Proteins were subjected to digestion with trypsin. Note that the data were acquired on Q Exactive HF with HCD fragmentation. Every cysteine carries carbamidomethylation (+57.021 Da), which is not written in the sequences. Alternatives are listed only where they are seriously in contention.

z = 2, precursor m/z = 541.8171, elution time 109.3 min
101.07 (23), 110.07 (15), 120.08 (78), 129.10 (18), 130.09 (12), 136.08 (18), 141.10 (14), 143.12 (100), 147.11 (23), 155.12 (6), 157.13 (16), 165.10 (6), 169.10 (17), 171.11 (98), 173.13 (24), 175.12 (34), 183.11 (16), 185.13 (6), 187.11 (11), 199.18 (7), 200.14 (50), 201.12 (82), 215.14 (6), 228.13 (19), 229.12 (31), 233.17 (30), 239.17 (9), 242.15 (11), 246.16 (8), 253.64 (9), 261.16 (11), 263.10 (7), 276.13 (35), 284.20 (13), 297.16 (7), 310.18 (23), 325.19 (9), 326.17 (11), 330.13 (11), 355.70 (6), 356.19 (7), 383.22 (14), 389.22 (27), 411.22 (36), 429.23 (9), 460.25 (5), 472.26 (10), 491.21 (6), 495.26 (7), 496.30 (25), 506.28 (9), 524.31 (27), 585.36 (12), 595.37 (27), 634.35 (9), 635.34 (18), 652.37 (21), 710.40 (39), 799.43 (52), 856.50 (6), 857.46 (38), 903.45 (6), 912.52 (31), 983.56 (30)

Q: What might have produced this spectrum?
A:
* VALFQLTYK, very high, 99%

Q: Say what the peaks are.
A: 101.07 (imm. Q) | 120.08 (imm. F) | 129.10 (y(1)-H2O) | 130.09 (y(1)-NH3) | 136.08 (imm. Y) | 143.12 (a(2)) | 147.11 (y(1)) | 157.13 (internal AL-CO) | 171.11 (b(2)) | 185.13 (internal AL) | 215.14 (internal LT) | 233.17 (internal LF-CO) | 242.15 (internal QL) | 261.16 (internal LF) | 276.13 (internal FQ) | 284.20 (b(3)) | 310.18 (y(2)) | 389.22 (internal LFQ) | 411.22 (y(3)) | 460.25 (internal ALFQ) | 524.31 (y(4)) | 634.35 (y(5)-H2O) | 635.34 (y(5)-NH3) | 652.37 (y(5)) | 799.43 (y(6)) | 912.52 (y(7)) | 983.56 (y(8))

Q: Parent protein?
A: Coiled-coil flagellar protein (MBO2, Q8S4W6), residues 401 to 409.